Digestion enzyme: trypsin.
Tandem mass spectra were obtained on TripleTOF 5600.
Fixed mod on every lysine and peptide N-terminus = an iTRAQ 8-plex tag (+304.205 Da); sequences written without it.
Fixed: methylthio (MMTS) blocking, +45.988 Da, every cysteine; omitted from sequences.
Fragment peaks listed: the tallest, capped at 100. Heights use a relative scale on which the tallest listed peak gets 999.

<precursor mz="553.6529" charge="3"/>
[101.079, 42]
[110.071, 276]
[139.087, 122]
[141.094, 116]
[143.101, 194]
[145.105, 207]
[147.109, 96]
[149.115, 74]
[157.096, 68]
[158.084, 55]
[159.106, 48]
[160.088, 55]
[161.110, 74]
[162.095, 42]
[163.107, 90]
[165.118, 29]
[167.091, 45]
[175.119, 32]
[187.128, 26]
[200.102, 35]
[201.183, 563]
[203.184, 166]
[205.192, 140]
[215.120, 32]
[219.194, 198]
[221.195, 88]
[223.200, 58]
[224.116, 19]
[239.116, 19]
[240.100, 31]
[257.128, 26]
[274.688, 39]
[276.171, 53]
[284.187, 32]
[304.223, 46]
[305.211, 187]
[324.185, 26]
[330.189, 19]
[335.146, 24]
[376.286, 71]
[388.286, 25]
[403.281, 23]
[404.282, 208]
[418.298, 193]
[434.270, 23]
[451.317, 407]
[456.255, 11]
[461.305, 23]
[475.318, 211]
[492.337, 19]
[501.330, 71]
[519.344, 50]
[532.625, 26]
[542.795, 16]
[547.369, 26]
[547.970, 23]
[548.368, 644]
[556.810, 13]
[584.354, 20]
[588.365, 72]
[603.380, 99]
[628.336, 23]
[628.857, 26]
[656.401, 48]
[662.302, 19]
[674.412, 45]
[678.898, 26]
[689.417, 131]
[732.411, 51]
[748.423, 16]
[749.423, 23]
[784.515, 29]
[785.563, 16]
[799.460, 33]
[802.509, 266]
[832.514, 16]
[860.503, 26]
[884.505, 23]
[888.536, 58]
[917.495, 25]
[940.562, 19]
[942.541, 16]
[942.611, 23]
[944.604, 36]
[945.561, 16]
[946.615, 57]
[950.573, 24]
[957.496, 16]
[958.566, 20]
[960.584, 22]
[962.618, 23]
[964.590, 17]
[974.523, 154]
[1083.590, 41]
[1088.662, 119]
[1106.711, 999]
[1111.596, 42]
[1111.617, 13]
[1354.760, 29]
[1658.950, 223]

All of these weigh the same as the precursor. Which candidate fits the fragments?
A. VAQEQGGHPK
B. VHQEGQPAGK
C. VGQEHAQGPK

Candidate A, VAQEQGGHPK. The number of matched b and y ions is 12 for A, 3 for B and 7 for C.

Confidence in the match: 99%
Assigned peaks: 110.071: imm(H); 274.688: y2++; 305.211: cleaved tag; 376.286: a1; 404.282: b1; 451.317: y1; 475.318: b2; 547.970: prec-NH3+++; 548.368: y2; 603.380: b3; 628.336: y9++; 732.411: b4; 799.460: y5; 917.495: b6; 957.496: b7-NH3; 974.523: b7; 1111.596: b8